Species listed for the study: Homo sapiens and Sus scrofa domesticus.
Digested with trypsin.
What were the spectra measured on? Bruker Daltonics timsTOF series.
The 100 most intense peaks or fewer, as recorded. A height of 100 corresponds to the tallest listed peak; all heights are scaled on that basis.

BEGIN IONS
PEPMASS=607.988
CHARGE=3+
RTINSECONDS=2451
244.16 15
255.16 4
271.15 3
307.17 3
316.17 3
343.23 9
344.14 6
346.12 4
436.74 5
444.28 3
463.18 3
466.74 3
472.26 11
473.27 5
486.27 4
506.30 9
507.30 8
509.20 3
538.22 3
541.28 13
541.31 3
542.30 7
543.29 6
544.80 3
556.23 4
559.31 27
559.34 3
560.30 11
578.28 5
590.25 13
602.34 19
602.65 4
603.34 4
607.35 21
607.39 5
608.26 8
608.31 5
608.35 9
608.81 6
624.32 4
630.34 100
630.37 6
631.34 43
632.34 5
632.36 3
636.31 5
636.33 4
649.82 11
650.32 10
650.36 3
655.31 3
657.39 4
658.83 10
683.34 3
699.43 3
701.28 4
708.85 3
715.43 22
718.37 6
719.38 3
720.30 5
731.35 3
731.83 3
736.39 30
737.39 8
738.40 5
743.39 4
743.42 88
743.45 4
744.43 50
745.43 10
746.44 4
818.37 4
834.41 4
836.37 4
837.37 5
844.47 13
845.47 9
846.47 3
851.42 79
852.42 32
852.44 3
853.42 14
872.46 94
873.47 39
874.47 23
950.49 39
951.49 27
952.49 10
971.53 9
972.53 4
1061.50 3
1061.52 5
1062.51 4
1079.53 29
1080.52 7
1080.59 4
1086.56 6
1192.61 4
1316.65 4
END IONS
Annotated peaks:
743.42 y(7)
872.46 y(8) +E
436.74 y(8)(2+)
950.49 b(8)
1079.53 b(9) +E
541.31 y(5)-17
466.74 b(8)-18(2+)
1061.52 b(9)-18
744.43 y(7) M+1
745.43 y(7) M+2
746.44 y(7) M+3
873.47 y(8) M+1
874.47 y(8) M+2
951.49 b(8) M+1
952.49 b(8) M+2
1062.51 b(9)-18 M+1
1080.52 b(9) M+1
Top candidate: LTHQEDILEGQALAQR
Confidence: possible, 45%
Precursor neutral mass: 1820.942 Da